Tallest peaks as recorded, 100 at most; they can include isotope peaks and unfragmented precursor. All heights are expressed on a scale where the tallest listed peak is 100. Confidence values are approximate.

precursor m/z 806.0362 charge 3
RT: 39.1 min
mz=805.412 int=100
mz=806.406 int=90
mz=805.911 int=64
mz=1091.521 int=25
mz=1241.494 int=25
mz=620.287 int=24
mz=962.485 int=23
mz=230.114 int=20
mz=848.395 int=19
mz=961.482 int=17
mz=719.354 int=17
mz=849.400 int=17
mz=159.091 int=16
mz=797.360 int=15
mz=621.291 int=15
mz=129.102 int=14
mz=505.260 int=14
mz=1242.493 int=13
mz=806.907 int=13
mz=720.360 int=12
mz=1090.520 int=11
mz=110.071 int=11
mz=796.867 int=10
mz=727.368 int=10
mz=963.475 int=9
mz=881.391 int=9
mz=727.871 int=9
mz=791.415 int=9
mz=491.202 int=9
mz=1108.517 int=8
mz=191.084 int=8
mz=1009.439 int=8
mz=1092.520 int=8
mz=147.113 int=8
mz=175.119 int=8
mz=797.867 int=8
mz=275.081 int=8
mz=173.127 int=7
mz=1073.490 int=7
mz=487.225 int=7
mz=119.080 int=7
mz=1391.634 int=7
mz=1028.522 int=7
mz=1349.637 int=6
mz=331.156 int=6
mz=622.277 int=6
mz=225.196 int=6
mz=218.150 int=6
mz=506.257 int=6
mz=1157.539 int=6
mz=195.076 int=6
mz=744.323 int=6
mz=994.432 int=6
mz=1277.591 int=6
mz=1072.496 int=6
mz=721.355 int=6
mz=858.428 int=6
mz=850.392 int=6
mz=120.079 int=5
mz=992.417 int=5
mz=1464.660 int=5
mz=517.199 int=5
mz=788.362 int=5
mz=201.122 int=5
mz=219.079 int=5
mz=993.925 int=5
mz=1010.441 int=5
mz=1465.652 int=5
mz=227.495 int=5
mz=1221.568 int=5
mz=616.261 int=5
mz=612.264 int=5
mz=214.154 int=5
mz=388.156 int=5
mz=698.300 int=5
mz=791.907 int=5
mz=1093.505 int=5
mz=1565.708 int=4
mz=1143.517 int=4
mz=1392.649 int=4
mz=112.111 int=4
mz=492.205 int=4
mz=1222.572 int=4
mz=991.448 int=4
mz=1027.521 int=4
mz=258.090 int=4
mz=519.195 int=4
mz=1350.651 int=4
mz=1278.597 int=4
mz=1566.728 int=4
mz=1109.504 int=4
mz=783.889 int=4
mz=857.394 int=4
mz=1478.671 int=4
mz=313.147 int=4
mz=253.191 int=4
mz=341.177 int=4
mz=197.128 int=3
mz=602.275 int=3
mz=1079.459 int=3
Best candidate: TQTVC(+57.02)NFTDGALVQHQEWD(-18.01)GK (0.85)
Calculated mass: 2415.0914 Da; Precursor error: -1.9 ppm; Share of listed intensity explained: 21%; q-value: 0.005; Species: Bos taurus
Annotated peaks:
y(1): 147.11
y(4): 487.23
y(5): 616.26
y(6): 744.32
y(7): 881.39
y(8): 1009.44
y(9): 1108.52
y(10): 1221.57
y(12): 1349.64
y(13): 1464.66
y(14): 1565.71
y(17)^2: 993.93
b(2): 230.11
b(3): 331.16
y(1)-H2O: 129.10
y(8)-H2O: 991.45
y(8)-NH3: 992.42
y(9)-H2O: 1090.52
y(15)-NH3^2: 848.40
b(3)-H2O: 313.15
imm. H: 110.07
imm. F: 120.08
imm. W: 159.09
y(17)^2 isotope: 994.43
y(8) isotope: 1010.44
y(10) isotope: 1222.57
y(12) isotope: 1350.65
y(13) isotope: 1465.65

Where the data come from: Species sampled: Bos taurus. Digest: trypsin. Tandem mass spectra were obtained on Q Exactive HF by means of HCD fragmentation.